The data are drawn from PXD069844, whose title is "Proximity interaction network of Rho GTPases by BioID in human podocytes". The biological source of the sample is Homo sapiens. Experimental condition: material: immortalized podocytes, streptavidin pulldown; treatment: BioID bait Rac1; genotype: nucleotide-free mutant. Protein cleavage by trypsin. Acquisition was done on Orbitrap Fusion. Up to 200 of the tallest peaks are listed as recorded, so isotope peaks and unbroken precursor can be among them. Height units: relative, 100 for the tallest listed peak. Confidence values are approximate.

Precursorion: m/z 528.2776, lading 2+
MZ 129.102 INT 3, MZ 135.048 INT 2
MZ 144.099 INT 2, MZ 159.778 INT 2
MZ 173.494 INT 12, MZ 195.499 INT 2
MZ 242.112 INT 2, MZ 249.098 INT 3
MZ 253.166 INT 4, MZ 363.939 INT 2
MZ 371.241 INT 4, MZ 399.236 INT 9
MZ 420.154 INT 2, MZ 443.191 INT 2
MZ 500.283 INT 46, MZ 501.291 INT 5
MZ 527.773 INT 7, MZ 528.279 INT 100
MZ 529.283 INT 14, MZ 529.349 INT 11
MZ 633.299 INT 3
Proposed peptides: {"GSPLNSPLDR": "low"}
Fragment ions: 500.28: y4, 242.11: b3, 528.28: prec^2+, 501.29: y4 isotope